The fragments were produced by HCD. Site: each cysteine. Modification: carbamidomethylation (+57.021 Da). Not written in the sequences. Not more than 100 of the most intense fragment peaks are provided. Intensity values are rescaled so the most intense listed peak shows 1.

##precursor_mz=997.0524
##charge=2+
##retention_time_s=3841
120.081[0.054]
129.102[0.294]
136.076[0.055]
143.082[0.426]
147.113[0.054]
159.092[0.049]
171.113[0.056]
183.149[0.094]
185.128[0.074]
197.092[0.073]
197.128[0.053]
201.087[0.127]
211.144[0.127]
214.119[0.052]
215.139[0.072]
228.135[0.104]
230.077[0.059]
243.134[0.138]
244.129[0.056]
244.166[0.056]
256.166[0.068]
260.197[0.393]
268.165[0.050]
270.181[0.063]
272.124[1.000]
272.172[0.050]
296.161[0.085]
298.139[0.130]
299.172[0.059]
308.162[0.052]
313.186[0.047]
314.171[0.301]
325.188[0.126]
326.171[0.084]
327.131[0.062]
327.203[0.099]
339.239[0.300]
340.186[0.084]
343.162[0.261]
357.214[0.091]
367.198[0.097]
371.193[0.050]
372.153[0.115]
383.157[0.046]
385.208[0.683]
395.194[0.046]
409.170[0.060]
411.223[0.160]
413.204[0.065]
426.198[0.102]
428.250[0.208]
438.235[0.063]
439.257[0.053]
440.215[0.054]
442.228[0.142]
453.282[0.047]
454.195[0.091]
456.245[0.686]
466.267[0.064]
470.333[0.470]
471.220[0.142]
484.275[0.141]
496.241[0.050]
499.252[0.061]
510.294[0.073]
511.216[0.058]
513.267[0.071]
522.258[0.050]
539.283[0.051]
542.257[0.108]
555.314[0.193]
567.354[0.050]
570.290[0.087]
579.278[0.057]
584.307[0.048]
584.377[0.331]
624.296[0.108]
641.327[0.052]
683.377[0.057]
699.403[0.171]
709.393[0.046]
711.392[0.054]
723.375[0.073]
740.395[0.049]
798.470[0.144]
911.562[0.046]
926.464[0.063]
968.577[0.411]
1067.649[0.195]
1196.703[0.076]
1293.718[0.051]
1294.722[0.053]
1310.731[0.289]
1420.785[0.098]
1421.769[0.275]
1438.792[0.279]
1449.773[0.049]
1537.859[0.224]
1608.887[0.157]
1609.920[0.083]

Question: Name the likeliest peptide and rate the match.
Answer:
1) AAELAVQNEVGLVDNPLKI - 0.99

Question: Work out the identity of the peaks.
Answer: 272.124 [b3], 456.245 [b5], 385.208 [b4], 470.333 [y4], 143.082 [b2], 968.577 [y9], 260.197 [y2], 584.377 [y5], 314.171 [internal AEL], 339.239 [internal PLK], 1310.731 [y12], 1438.792 [y13], 1421.769 [y13-NH3], 343.162 [internal NEV], 1537.859 [y14], 428.250 [a5], 1067.649 [y10], 555.314 [b6], 699.403 [y6], 1608.887 [y15], 798.470 [y7], 471.220 [internal VQNE], 442.228 [internal LVDN], 243.134 [internal EL], 211.144 [internal PL], 201.087 [internal AE], 325.188 [internal NPL], 372.153 [internal QNE], 228.135 [internal VQ], 426.198 [internal VDNP], 1420.785 [y13-H2O], 367.198 [b4-H2O], 183.149 [internal PL-CO], 357.214 [a4], 296.161 [internal AEL-H2O], 185.128 [internal LA], 215.139 [internal EL-CO], 438.235 [b5-H2O], 926.464 [b9], 270.181 [internal VGL], 327.131 [internal DNP], 230.077 [internal DN], 299.172 [internal AVQ], 683.377 [b7], 244.129 [a3], 171.113 [internal AV], 711.392 [y13-NH3^2], 440.215 [internal DNPL], 567.354 [y5-NH3], 453.282 [internal NPLK], 911.562 [y8]